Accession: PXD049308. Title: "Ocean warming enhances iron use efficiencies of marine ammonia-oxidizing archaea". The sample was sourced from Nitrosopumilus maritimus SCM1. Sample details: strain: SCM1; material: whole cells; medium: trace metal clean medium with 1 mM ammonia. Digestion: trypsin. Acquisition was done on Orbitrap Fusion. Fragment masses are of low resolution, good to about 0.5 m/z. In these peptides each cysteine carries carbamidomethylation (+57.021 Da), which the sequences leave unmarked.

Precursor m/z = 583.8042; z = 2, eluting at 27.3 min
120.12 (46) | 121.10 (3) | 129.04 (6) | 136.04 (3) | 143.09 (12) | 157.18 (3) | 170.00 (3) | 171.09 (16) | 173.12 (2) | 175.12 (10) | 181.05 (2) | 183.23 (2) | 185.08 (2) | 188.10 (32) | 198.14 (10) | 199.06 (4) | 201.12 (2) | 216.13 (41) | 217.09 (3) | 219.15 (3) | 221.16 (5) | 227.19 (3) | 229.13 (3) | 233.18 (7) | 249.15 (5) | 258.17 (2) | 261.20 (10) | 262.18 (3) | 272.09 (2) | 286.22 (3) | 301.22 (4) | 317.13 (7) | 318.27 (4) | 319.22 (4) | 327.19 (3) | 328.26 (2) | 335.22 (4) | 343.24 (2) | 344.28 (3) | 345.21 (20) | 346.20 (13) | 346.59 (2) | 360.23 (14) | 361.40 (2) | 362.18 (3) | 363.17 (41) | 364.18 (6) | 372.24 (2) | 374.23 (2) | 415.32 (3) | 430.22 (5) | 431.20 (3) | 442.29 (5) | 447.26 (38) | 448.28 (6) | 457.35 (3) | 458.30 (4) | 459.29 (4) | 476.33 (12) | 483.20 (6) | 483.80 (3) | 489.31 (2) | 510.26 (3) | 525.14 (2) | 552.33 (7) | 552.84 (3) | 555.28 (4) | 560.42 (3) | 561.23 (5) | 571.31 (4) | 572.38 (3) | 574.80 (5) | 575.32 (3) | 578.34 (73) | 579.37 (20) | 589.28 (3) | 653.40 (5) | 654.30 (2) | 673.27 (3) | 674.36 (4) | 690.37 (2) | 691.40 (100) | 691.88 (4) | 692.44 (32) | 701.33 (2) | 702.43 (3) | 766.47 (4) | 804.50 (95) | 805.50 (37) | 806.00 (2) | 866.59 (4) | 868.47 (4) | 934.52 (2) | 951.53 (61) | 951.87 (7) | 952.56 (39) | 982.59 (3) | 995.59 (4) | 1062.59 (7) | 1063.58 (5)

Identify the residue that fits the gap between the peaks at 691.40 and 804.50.
Observed difference: 113.10. Matching residue: leucine or isoleucine (L/I). Residue mass: 113.08.

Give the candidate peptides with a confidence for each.
NTFLLMSGQR
P(correct): 99%
Not ruled out: none

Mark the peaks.
* 175.12 = y1 +R
* 360.23 = y3 +GQ
* 447.26 = y4 +S
* 578.34 = y5 +M
* 691.40 = y6 +L
* 804.50 = y7 +L
* 951.53 = y8 +F
* 216.13 = b2 +NT
* 363.17 = b3 +F
* 589.28 = b5 +LL
* 157.18 = y1-H2O
* 286.22 = y2-NH3
* 343.24 = y3-NH3
* 430.22 = y4-NH3
* 561.23 = y5-NH3
* 674.36 = y6-NH3
* 934.52 = y8-NH3
* 198.14 = b2-H2O
* 345.21 = b3-H2O
* 458.30 = b4-H2O
* 459.29 = b4-NH3
* 571.31 = b5-H2O
* 702.43 = b6-H2O
* 188.10 = a2
* 335.22 = a3
* 476.33 = b4 or y8²⁺
* 120.12 = imm(F)
* 361.40 = y3+i
* 364.18 = b3+i
* 579.37 = y5+i
* 805.50 = y7+i

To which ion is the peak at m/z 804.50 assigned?
The peak at m/z 804.50 is y7: the last 7 residues (LLMSGQR), charge 1+.

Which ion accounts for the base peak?
The identity of the m/z 691.40 peak is y6: the last 6 residues (LMSGQR), charge 1+.

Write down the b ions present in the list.
b2, b3 and b5.